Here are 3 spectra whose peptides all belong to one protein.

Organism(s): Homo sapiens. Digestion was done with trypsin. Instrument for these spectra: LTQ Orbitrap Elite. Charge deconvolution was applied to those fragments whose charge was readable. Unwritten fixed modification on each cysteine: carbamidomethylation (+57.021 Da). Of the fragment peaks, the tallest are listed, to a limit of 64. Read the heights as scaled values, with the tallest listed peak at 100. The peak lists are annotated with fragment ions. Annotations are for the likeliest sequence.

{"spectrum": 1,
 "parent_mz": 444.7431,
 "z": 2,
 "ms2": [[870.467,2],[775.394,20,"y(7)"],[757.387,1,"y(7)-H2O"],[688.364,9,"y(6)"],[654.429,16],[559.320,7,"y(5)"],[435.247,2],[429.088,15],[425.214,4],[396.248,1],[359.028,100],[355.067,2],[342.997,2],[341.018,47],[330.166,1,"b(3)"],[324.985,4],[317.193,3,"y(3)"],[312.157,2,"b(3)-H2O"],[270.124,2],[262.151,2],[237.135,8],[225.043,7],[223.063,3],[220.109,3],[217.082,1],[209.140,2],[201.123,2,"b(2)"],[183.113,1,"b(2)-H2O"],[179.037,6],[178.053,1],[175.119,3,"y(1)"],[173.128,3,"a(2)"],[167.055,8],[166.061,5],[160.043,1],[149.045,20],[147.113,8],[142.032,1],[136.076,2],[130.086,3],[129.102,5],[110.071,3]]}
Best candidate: ISELEAAR
Estimated confidence: very high, 99%

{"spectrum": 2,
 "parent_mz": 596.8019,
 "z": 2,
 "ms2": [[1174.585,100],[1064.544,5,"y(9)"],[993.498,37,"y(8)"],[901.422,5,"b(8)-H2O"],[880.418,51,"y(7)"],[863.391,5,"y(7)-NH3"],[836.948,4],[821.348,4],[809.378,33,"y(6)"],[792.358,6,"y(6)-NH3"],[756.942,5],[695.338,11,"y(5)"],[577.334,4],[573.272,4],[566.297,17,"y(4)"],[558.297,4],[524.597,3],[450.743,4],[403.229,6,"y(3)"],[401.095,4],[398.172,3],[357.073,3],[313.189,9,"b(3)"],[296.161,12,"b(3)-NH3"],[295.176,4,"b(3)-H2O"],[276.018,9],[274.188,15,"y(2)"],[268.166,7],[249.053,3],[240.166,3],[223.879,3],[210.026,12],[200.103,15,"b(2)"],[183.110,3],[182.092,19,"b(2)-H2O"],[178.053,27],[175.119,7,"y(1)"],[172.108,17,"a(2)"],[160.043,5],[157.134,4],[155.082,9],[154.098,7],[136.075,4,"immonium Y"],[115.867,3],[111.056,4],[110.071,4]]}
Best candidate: QAIANEYEVR
Estimated confidence: very high, 99%

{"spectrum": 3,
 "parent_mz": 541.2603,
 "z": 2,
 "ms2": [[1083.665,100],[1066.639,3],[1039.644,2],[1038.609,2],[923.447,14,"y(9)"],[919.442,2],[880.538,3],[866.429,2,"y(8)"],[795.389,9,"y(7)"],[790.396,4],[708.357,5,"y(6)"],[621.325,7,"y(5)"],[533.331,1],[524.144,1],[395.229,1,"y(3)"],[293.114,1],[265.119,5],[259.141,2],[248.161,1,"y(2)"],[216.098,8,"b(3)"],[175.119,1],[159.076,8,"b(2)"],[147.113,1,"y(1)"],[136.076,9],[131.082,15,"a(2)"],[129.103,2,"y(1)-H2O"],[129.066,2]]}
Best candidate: SAGASSPEFTK
Estimated confidence: very high, 99%

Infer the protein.
Protein FAM98A (FAM98A, Q8NCA5).

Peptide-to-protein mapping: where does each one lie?
SAGASSPEFTK (34-44), ISELEAAR (116-123), QAIANEYEVR (209-218).

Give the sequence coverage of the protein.
29 of 518 residues covered (6%).